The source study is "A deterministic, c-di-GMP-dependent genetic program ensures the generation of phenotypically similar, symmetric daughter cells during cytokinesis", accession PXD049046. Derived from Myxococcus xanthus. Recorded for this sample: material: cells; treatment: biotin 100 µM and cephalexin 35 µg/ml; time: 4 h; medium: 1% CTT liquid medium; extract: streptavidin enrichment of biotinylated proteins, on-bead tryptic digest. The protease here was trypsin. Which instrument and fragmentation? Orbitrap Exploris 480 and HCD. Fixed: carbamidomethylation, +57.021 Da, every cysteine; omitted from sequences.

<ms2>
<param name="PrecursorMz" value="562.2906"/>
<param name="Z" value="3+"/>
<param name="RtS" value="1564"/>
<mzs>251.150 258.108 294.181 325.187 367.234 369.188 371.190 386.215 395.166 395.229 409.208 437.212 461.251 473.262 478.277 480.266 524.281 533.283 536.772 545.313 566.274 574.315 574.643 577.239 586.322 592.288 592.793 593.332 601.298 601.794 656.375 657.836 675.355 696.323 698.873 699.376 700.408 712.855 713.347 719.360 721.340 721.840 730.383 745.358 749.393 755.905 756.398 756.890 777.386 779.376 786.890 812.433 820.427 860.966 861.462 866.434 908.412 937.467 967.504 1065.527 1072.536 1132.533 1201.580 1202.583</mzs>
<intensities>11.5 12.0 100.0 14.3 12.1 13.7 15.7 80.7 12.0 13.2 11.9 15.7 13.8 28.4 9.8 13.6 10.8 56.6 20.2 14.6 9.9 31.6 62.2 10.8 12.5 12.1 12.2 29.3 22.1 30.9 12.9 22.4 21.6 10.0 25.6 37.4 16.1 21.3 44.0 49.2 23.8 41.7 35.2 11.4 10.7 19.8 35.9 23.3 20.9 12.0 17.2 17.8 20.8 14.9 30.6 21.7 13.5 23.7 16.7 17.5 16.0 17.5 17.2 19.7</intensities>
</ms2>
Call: LEQLEDNLHALDFK
Posterior probability: 0.99
Precursor mass error: +1.9 ppm | Intensity explained: 31% | Bonds covered: 7 of 13 | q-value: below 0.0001 | Taxon: Myxococcus xanthus | Order taken from the database: L1-Q3, D6-L8, A10-L11, F13-K14
What each peak is: {"294.181": "y2+", "371.190": "b3+", "409.208": "y3+", "437.212": "internal HALD", "536.772": "y9++", "592.288": "y10-H2O++", "592.793": "y10-H2O++ isotope", "593.332": "y5+", "601.298": "y10++", "657.836": "y11++", "712.855": "y12-H2O++", "713.347": "y12-NH3++", "730.383": "y6+", "777.386": "y13-H2O++", "937.467": "b8-H2O+", "1072.536": "y9+", "1201.580": "y10+", "1202.583": "y10+ isotope"}